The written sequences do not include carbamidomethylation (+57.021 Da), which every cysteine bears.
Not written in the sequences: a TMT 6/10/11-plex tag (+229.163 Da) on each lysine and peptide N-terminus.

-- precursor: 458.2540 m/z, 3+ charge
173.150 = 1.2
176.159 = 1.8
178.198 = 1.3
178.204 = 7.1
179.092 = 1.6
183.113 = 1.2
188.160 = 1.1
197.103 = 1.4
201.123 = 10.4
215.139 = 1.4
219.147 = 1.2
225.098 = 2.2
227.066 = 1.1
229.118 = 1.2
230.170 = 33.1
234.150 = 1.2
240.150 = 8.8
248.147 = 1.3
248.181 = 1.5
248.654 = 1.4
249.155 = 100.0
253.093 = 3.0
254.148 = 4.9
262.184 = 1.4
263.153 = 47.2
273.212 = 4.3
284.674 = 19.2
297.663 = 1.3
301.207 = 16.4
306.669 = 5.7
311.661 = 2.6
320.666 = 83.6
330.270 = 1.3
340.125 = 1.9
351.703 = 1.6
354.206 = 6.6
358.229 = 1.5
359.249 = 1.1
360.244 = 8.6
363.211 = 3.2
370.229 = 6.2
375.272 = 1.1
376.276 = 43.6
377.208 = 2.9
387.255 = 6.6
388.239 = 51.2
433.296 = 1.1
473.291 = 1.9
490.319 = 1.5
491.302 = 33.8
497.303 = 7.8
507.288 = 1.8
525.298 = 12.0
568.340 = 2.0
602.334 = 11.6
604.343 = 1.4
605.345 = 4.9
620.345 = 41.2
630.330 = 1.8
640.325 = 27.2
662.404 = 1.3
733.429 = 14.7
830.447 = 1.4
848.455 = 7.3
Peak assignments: {"y_1": 376.276, "y_2": 491.302, "y_3": 620.345, "y_4": 733.429, "y_5": 848.455, "b_1": 301.207, "b_2": 388.239, "b_3": 525.298, "b_3 2+": 263.153, "b_4": 640.325, "b_4 2+": 320.666, "b_5 2+": 377.208, "y_1-NH3": 359.249, "y_2-H2O": 473.291, "y_3-H2O": 602.334, "y_5-H2O": 830.447, "b_2-H2O": 370.229, "b_3-H2O": 507.288, "b_3-H2O 2+": 254.148, "b_4-H2O 2+": 311.661, "a_1": 273.212, "a_2": 360.244, "a_3": 497.303, "internal SH-CO": 197.103, "internal DL-CO": 201.123, "internal SH": 225.098, "internal DL": 229.118, "internal HD": 253.093, "internal SHD": 340.125, "intact tag": 230.170}
Sequences that fit:
1) ASHDLEDK | high
PTMs: only the fixed ones
Molecular formula: C53[13C]8H99N13[15N]2O20
Backbone bonds with an ion: 7 of 7
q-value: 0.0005
Protein match: Ubiquitin carboxyl-terminal hydrolase 25 (Usp25, P57080)
Residues: 764-771
Species: Mus musculus
Stretches of unproven order: none

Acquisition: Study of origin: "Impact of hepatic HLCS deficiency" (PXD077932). Sample species: Mus musculus. The sample: run type: fraction series; material: liver; genotype: Hlcs floxed; time: 24 h fasted; tmt mix: eGFP-injected control and iCre-injected Hlcs liver knockout; fraction: 22. Digestion enzyme: trypsin. The peptide ions were fragmented by HCD; the mass spectrometer was Orbitrap Fusion Lumos.